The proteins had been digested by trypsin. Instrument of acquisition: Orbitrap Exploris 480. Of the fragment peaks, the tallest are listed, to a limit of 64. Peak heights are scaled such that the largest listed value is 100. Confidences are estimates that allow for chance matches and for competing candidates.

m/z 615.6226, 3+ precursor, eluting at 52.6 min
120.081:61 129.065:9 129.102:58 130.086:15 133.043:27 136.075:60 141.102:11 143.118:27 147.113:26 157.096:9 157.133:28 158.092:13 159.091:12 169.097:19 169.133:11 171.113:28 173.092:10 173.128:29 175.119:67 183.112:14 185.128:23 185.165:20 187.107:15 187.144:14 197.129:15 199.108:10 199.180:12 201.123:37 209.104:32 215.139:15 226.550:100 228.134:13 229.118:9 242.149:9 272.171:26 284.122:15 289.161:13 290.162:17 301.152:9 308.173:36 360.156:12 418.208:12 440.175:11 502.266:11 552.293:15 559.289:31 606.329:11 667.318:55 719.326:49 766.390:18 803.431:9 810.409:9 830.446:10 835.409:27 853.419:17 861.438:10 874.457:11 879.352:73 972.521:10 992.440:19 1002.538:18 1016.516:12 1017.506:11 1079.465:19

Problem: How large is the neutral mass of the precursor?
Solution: The m/z less the proton mass (1.00728), all multiplied by 3, is 1843.846 Da.

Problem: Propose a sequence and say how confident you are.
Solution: HAVPFDVSLC(cam)C(cam)GNVNR, probability 0.99

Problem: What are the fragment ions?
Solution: [(879.35, "y7"), (175.12, "y1"), (120.08, "imm F"), (667.32, "b6"), (719.33, "y6"), (201.12, "int(SL)"), (308.17, "b3"), (209.10, "b2"), (559.29, "y5"), (173.13, "int(SL-28)"), (171.11, "int(AV)"), (143.12, "int(AV-28)"), (835.41, "b8-18"), (133.04, "imm C(cam)"), (992.44, "y8"), (169.10, "int(VS-18)"), (1079.47, "y9"), (766.39, "b7"), (853.42, "b8"), (290.16, "b3-18"), (197.13, "int(VP)"), (552.29, "b5"), (187.11, "int(VS)"), (183.11, "int(SL-18)"), (289.16, "y2"), (158.09, "y1-17"), (360.16, "int(PFD)"), (418.21, "b8-18^2"), (502.27, "y4"), (169.13, "int(VP-28)"), (440.18, "y7^2")]

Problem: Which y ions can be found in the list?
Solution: y1, y2, y4, y5, y6, y7, y8 and y9.

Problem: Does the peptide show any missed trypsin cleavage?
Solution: No.

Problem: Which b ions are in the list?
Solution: b2, b3, b5, b6, b7 and b8.

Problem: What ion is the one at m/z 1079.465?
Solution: m/z 1079.465: y9, the last 9 residues (SLCCGNVNR), charge 1+.